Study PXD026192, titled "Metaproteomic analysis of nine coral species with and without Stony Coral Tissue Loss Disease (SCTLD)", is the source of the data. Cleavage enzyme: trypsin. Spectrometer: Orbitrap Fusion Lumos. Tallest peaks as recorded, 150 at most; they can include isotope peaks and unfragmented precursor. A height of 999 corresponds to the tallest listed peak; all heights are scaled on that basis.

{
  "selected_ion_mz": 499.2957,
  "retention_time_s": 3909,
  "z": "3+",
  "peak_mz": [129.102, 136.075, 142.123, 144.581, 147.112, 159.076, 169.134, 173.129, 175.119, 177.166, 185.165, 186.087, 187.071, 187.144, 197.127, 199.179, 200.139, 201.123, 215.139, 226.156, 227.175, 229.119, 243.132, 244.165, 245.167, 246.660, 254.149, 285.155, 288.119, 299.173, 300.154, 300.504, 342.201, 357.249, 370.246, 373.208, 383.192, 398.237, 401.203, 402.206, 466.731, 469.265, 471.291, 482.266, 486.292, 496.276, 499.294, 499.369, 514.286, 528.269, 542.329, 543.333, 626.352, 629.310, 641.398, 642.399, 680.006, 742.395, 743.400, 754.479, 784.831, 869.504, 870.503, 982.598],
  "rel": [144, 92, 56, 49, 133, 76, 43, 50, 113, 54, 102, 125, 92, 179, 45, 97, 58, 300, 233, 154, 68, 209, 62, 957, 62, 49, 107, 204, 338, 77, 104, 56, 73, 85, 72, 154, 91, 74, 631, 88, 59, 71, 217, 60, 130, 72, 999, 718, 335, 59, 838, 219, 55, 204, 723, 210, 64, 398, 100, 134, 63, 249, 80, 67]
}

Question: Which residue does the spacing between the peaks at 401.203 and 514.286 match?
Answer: Gap of 113.083 observed, consistent with residue mass 113.084 for leucine or isoleucine (L/I).

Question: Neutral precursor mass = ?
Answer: By the relation M = (m/z − 1.00728) × 3, M is 1494.865 Da.

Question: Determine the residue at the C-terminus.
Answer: Lysine [K].

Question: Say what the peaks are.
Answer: 499.294 (parent+++); 244.165 (y2); 542.329 (y5); 641.398 (y6); 401.203 (b4); 742.395 (b7); 288.119 (internal TGE); 514.286 (b5); 201.123 (internal LD-CO); 869.504 (y8); 215.139 (b2); 543.333 (y5 iso1); 471.291 (y4); 642.399 (y6 iso1); 229.119 (internal LD); 285.155 (internal VAN); 187.144 (a2); 226.156 (y2-H2O); 373.208 (a4); 129.102 (y1-H2O); 754.479 (y7); 147.112 (y1); 486.292 (a5); 186.087 (internal AN); 254.149 (b3-H2O); 300.154 (internal GEI); 743.400 (b7 iso1); 199.179 (internal IL-CO); 187.071 (internal GE); 383.192 (b4-H2O); 402.206 (b4 iso1); 357.249 (y3); 870.503 (y8 iso1); 299.173 (internal ANL); 159.076 (internal TG); 398.237 (internal IVAN); 342.201 (internal ILD); 496.276 (b5-H2O); 227.175 (internal IL); 982.598 (y9); 245.167 (y2 iso1); 243.132 (internal EI); 197.127 (b2-H2O)

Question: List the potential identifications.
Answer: ITGEILDIVANLPK
Estimated probability: 0.99